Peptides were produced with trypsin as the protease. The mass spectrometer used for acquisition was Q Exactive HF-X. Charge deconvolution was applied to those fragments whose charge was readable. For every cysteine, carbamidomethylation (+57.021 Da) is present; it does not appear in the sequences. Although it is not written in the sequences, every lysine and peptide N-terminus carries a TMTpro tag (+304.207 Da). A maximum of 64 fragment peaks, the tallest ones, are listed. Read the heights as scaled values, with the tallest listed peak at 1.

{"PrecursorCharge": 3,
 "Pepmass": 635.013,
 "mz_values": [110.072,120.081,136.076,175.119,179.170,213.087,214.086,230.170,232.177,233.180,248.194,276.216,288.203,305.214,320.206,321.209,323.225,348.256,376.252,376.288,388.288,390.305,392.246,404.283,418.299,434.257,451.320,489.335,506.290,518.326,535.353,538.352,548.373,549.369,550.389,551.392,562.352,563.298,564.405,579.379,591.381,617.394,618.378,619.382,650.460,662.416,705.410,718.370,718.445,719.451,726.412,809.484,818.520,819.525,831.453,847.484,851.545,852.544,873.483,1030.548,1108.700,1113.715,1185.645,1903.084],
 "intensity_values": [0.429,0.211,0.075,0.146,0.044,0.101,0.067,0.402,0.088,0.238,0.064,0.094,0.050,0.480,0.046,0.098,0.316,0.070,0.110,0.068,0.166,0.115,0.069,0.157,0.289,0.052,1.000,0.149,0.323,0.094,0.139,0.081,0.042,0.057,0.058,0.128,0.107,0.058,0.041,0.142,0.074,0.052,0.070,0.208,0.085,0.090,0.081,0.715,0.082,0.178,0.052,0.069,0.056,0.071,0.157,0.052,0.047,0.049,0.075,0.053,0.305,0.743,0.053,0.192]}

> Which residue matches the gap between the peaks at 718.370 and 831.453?
Taking the difference yields 113.083, in agreement with leucine or isoleucine (L/I), residue mass 113.084.

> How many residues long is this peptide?
Number of residues: 11.

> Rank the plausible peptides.
SNPDIQAFM[Oxidation]QK (99%)

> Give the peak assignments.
{"y_1": 451.32, "y_2": 579.38, "y_3": 726.41, "y_4": 873.48, "b_1": 392.25, "b_2": 506.29, "b_4": 718.37, "b_5": 831.45, "b_7": 1030.55, "y_2-NH3": 562.35, "y_3-CH4SO": 662.42, "y_4-CH4SO": 809.48, "Imm-F": 120.08, "tag ion": 305.21}